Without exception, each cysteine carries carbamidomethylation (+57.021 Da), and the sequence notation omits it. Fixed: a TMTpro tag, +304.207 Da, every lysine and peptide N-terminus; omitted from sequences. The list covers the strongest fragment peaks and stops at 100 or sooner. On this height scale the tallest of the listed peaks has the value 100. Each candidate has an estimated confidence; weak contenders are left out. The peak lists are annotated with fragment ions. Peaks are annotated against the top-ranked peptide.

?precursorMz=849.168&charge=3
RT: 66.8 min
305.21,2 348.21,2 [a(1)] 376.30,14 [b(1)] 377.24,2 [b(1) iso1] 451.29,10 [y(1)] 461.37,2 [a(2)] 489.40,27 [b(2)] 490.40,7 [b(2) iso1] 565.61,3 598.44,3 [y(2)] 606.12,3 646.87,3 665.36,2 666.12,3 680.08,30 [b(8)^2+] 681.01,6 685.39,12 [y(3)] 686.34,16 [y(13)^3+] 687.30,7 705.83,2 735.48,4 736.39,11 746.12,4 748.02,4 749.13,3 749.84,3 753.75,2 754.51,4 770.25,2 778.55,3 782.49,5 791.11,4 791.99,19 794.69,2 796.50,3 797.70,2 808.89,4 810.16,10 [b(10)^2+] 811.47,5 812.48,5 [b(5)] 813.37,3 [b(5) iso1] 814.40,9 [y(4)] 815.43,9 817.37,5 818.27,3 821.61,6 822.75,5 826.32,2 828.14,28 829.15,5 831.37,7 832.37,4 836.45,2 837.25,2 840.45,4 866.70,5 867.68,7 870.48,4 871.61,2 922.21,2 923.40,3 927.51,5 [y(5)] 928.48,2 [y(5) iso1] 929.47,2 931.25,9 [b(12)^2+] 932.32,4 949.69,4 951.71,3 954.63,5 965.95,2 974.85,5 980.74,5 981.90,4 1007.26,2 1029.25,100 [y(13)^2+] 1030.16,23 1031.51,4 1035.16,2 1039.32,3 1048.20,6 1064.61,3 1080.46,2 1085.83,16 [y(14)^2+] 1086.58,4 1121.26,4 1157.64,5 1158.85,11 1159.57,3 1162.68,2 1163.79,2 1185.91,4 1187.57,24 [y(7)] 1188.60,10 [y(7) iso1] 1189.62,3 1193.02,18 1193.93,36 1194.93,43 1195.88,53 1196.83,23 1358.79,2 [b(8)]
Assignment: ALPPEGGKPYLESFK
Reliability: 99%
Modified residues: only the fixed ones
Molecular formula: C101[13C]21H192N20[15N]6O31
Theoretical neutral mass: 2544.4773 Da
Intensity explained: 39%
Cleavages seen: 9 of 14
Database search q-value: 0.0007
Protein: Reticulon-4 (RTN4, Q9NQC3)
Protein positions: 790-804
Taxon: Homo sapiens
Precursor neutral mass: 2544.482 Da
Peptide ends: one end was not made by the enzyme

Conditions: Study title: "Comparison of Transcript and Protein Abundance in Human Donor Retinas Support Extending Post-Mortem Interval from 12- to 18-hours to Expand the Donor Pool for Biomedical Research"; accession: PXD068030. The sample derives from Homo sapiens. Sample details: material: retina (macular punch inferior to fovea); mixed in multiplex: post-mortem interval 12 h and 18 h, 7 donors; fraction: high pH fraction 32% acetonitrile. Proteins were cut into peptides with trypsin. For these measurements the instrument was Orbitrap Eclipse and fragmentation was done by CID. Fragment m/z values are accurate only to about 0.5.